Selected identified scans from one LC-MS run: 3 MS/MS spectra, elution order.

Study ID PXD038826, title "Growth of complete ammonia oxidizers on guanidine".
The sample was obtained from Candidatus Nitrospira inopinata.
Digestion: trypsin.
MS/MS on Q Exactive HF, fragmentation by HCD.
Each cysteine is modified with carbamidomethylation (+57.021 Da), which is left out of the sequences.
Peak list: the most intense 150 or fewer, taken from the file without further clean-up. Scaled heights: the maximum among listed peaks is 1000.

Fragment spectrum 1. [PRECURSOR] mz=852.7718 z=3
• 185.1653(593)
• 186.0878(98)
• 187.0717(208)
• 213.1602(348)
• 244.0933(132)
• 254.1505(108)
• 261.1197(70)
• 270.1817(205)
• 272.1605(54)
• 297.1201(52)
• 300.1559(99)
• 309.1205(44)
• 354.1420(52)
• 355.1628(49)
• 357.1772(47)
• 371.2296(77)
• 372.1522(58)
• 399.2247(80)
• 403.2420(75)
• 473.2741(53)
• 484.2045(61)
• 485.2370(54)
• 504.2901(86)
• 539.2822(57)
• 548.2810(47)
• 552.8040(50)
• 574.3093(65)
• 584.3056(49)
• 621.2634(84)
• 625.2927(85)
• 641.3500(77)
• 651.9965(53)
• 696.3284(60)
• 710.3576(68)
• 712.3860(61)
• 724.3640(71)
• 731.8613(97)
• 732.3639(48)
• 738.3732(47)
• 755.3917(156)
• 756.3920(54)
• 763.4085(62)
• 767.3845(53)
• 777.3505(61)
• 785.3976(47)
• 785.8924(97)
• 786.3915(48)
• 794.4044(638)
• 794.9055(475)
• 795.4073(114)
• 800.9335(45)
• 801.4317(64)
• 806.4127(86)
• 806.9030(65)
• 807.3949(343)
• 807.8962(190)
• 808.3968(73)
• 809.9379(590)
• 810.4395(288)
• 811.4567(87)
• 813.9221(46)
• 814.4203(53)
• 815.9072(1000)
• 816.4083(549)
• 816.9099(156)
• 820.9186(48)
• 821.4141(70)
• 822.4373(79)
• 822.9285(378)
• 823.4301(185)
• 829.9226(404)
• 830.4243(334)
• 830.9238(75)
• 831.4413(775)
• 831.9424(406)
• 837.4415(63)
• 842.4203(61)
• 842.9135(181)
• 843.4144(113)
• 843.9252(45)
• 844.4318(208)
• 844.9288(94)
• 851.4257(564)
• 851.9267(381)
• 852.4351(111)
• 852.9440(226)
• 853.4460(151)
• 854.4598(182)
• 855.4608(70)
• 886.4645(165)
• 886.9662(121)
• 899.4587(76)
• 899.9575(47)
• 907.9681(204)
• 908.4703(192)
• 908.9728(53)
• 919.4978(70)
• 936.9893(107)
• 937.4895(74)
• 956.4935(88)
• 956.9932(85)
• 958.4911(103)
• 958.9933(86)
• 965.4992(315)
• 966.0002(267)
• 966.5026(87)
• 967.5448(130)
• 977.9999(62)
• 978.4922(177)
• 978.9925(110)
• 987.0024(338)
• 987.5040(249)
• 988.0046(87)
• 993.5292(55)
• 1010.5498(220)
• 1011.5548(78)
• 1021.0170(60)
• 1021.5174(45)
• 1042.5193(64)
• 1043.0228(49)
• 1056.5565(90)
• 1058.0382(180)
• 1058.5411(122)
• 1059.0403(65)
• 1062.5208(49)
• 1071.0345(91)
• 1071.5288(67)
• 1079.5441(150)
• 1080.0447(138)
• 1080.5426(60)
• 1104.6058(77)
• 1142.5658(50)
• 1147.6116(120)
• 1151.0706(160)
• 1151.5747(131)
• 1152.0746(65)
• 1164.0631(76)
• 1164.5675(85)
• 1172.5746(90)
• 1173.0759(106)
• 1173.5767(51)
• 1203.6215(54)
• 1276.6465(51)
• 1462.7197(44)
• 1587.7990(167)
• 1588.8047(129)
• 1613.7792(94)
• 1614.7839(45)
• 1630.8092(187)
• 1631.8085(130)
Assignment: VLGEGQGTIAPAGEEHGVVNHTGK(carb)R
Probability: 90%
Monoisotopic mass: 2555.2841 Da; Mass error: +3.7 ppm; Backbone bonds with an ion: 16 of 24; Source protein: Cupin type-2 domain-containing protein (NITINOP_2169, A0A0S4KSX8); Protein positions: 70-94
Identified fragments: 185.1653 (a2+) | 186.0878 (internal GQ) | 187.0717 (internal GE) | 213.1602 (b2+) | 244.0933 (internal GEG) | 254.1505 (internal GTI-H2O) | 270.1817 (b3+) | 272.1605 (internal GTI) | 300.1559 (internal LGE) | 355.1628 (internal PAGE) | 357.1772 (internal LGEG) | 371.2296 (a4+) | 372.1522 (internal GEGQ) | 399.2247 (b4+) | 403.2420 (y3+) | 484.2045 (internal PAGEE) | 504.2901 (y4+) | 574.3093 (y10++) | 584.3056 (b6+) | 621.2634 (internal PAGEEH) | 641.3500 (y5+) | 724.3640 (b8-H2O+) | 731.8613 (y13++) | 732.3639 (y13++ M+1) | 755.3917 (y6+) | 756.3920 (y6+ M+1) | 767.3845 (y14++) | 806.9030 (y15-H2O++) | 807.3949 (y15-NH3++) | 807.8962 (y15-NH3++ M+1) | 808.3968 (y15-NH3++ M+2) | 815.9072 (y15++) | 816.4083 (y15++ M+1) | 816.9099 (y15++ M+2) | 837.4415 (b9-H2O+) | 842.4203 (y16-H2O++) | 842.9135 (b18-H2O++) | 843.4144 (b18-H2O++ M+1) | 854.4598 (y7+) | 855.4608 (y7+ M+1) | 899.4587 (y17-NH3++) | 899.9575 (y17-NH3++ M+1) | 907.9681 (y17++) | 908.4703 (y17++ M+1) | 908.9728 (y17++ M+2) | 977.9999 (y19-H2O++) | 978.4922 (y19-NH3++) | 978.9925 (y19-NH3++ M+1) | 987.0024 (y19++) | 987.5040 (y19++ M+1) | 988.0046 (y19++ M+2) | 993.5292 (y9-NH3+) | 1010.5498 (y9+) | 1011.5548 (y9+ M+1) | 1042.5193 (y20-NH3++) | 1043.0228 (y20-NH3++ M+1) | 1071.0345 (y21-NH3++) | 1071.5288 (y21-NH3++ M+1) | 1079.5441 (y21++) | 1080.0447 (y21++ M+1) | 1080.5426 (y21++ M+2) | 1147.6116 (y10+) | 1164.0631 (y23-NH3++) | 1164.5675 (y23-NH3++ M+1) | 1172.5746 (y23++) | 1173.0759 (y23++ M+1) | 1173.5767 (y23++ M+2) | 1276.6465 (y11+) | 1462.7197 (y13+) | 1613.7792 (y15-NH3+) | 1614.7839 (y15-NH3+ M+1) | 1630.8092 (y15+) | 1631.8085 (y15+ M+1)

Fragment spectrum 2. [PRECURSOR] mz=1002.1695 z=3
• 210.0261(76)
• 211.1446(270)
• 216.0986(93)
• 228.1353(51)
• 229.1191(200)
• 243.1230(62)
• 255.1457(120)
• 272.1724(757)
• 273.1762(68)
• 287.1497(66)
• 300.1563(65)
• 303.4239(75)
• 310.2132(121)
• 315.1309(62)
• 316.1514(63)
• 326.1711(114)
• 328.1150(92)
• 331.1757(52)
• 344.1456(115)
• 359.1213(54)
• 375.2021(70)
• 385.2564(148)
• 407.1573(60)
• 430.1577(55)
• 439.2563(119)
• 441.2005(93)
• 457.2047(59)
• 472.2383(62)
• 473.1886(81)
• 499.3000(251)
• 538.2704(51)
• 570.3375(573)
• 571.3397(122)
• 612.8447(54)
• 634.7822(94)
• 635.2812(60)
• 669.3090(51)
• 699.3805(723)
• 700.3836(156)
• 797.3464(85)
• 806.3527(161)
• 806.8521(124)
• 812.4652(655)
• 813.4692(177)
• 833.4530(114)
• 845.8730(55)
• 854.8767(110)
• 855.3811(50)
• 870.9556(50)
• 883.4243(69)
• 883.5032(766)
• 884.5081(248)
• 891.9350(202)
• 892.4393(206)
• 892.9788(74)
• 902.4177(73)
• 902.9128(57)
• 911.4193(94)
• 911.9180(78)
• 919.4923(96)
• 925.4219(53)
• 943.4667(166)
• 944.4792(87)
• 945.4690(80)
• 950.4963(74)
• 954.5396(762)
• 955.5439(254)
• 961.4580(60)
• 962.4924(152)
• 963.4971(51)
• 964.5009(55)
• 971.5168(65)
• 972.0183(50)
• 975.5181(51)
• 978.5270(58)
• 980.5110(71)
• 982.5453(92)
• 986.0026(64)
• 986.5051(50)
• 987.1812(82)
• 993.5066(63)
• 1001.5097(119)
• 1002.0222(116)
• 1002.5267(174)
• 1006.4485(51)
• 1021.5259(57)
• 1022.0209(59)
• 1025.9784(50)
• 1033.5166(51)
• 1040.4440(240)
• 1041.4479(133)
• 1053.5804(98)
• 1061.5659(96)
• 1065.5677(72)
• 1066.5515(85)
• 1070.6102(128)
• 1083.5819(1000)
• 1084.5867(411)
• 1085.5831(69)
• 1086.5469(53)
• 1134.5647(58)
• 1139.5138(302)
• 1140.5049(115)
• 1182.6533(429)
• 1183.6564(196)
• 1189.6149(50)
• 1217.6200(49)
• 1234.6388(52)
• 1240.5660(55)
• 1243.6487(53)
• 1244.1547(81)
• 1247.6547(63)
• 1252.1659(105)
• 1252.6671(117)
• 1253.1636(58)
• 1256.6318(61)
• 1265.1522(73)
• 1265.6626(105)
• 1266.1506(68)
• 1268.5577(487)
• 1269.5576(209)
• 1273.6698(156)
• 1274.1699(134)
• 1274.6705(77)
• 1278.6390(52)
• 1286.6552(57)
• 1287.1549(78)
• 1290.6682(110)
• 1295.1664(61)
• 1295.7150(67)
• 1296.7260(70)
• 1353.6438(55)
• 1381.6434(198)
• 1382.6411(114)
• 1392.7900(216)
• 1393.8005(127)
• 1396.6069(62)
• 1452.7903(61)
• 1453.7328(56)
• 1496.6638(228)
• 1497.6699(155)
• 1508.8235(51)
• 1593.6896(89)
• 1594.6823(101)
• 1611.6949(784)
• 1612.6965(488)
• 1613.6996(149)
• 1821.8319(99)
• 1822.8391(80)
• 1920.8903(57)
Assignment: TNFQDRYDVEIDDPLVEAALEANIPR via the M+1 peak
Probability: 99%
Monoisotopic mass: 3002.4621 Da; Backbone bonds with an ion: 19 of 25; Source protein: Uncharacterized protein (NITINOP_3228, A0A0S4KYC2); Protein positions: 54-79
Identified fragments: 211.1446 (internal PL) | 216.0986 (b2+) | 228.1353 (internal NI) | 229.1191 (internal VE) | 255.1457 (y2-NH3+) | 272.1724 (y2+) | 273.1762 (y2+ M+1) | 300.1563 (internal VEA) | 310.2132 (internal PLV) | 315.1309 (internal EAN) | 326.1711 (internal DPL) | 328.1150 (internal DDP) | 344.1456 (internal DVE) | 385.2564 (y3+) | 439.2563 (internal PLVE) | 441.2005 (internal IDDP) | 473.1886 (internal EIDD) | 499.3000 (y4+) | 570.3375 (y5+) | 571.3397 (y5+ M+1) | 634.7822 (b10++) | 635.2812 (b10++ M+1) | 699.3805 (y6+) | 700.3836 (y6+ M+1) | 797.3464 (b13-H2O++) | 806.3527 (b13++) | 806.8521 (b13++ M+1) | 812.4652 (y7+) | 813.4692 (y7+ M+1) | 845.8730 (b14-H2O++) | 854.8767 (b14++) | 855.3811 (b14++ M+1) | 883.5032 (y8+) | 884.5081 (y8+ M+1) | 902.4177 (b15-H2O++) | 902.9128 (b15-H2O++ M+1) | 911.4193 (b15++) | 911.9180 (b15++ M+1) | 925.4219 (b7+) | 954.5396 (y9+) | 955.5439 (y9+ M+1) | 1040.4440 (b8+) | 1041.4479 (b8+ M+1) | 1065.5677 (y10-H2O+) | 1066.5515 (y10-NH3+) | 1083.5819 (y10+) | 1084.5867 (y10+ M+1) | 1085.5831 (y10+ M+2) | 1139.5138 (b9+) | 1182.6533 (y11+) | 1183.6564 (y11+ M+1) | 1240.5660 (a10+) | 1268.5577 (b10+) | 1269.5576 (b10+ M+1) | 1353.6438 (a11+) | 1381.6434 (b11+) | 1382.6411 (b11+ M+1) | 1392.7900 (y13+) | 1393.8005 (y13+ M+1) | 1496.6638 (b12+) | 1497.6699 (b12+ M+1) | 1593.6896 (b13-H2O+) | 1594.6823 (b13-NH3+) | 1611.6949 (b13+) | 1612.6965 (b13+ M+1) | 1613.6996 (b13+ M+2) | 1821.8319 (b15+) | 1822.8391 (b15+ M+1) | 1920.8903 (b16+)

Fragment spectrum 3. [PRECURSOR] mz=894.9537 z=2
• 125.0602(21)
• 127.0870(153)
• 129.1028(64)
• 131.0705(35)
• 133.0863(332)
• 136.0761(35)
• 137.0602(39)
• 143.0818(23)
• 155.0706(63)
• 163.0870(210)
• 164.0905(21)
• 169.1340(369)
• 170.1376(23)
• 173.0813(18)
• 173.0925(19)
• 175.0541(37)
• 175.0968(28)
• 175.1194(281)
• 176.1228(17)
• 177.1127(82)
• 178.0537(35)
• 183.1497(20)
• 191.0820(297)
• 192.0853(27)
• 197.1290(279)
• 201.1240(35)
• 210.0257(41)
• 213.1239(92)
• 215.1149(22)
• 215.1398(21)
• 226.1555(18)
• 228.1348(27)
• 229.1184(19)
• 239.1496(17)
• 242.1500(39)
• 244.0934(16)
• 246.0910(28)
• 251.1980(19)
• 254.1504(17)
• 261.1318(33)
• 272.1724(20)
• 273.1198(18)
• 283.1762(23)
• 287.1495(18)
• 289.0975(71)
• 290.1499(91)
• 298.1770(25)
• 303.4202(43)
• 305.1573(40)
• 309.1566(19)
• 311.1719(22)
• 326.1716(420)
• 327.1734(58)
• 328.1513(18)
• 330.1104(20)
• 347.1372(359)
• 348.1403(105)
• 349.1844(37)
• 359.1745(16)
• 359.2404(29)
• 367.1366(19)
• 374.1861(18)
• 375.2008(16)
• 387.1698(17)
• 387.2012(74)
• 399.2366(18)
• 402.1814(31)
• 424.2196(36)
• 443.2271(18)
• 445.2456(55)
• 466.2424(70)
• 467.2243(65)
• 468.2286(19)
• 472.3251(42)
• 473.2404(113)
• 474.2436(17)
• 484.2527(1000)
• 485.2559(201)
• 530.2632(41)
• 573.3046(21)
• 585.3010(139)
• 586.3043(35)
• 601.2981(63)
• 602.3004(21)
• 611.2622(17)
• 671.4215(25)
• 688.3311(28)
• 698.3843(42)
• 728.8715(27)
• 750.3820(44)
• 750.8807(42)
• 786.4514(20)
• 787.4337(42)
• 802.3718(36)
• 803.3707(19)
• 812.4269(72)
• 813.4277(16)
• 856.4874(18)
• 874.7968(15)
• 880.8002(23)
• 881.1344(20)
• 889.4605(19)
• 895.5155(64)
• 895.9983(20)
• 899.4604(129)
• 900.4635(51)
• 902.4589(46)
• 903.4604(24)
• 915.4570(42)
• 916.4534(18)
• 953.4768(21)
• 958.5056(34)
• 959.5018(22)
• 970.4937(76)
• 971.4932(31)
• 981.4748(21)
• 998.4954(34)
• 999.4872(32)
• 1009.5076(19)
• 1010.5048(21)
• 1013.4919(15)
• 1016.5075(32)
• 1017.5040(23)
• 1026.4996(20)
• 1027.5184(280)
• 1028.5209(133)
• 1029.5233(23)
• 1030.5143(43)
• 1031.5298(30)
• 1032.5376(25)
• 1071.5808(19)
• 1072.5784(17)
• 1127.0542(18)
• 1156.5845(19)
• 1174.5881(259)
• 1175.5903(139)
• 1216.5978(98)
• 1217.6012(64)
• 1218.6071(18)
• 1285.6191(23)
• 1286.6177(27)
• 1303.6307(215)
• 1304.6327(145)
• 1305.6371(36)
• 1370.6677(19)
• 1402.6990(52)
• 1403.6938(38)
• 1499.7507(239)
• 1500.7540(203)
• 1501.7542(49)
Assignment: (carb)-FVPVEFGASNLTPPDR
Probability: 90%
Monoisotopic mass: 1787.8842 Da; Mass error: +4.8 ppm; Backbone bonds with an ion: 15 of 15; Source protein: Multicopper oxidase (NITINOP_1014, A0A0S4KPR2); Protein positions: 1963-1978
Identified fragments: 163.0870 (a1+) | 164.0905 (a1+ M+1) | 169.1340 (internal VP-CO) | 170.1376 (internal VP-CO M+1) | 175.1194 (y1+) | 176.1228 (y1+ M+1) | 191.0820 (b1+) | 192.0853 (b1+ M+1) | 197.1290 (internal VP) | 201.1240 (internal VE-CO) | 215.1398 (internal LT) | 228.1348 (internal NL) | 229.1184 (internal VE) | 273.1198 (y2-NH3+) | 290.1499 (b2+) | 326.1716 (internal PVE) | 327.1734 (internal PVE M+1) | 387.2012 (b3+) | 466.2424 (y4-H2O+) | 467.2243 (y4-NH3+) | 468.2286 (y4-NH3+ M+1) | 473.2404 (internal PVEF) | 474.2436 (internal PVEF M+1) | 484.2527 (y4+) | 485.2559 (y4+ M+1) | 530.2632 (internal PVEFG) | 585.3010 (y5+) | 586.3043 (y5+ M+1) | 601.2981 (internal PVEFGA) | 602.3004 (internal PVEFGA M+1) | 698.3843 (y6+) | 750.3820 (y14++) | 750.8807 (y14++ M+1) | 812.4269 (y7+) | 813.4277 (y7+ M+1) | 899.4604 (y8+) | 900.4635 (y8+ M+1) | 953.4768 (y9-NH3+) | 970.4937 (y9+) | 971.4932 (y9+ M+1) | 1009.5076 (y10-H2O+) | 1010.5048 (y10-H2O+ M+1) | 1027.5184 (y10+) | 1028.5209 (y10+ M+1) | 1029.5233 (y10+ M+2) | 1156.5845 (y11-H2O+) | 1174.5881 (y11+) | 1175.5903 (y11+ M+1) | 1285.6191 (y12-H2O+) | 1286.6177 (y12-H2O+ M+1) | 1303.6307 (y12+) | 1304.6327 (y12+ M+1) | 1305.6371 (y12+ M+2) | 1402.6990 (b13+) | 1403.6938 (b13+ M+1) | 1499.7507 (b14+) | 1500.7540 (b14+ M+1) | 1501.7542 (b14+ M+2)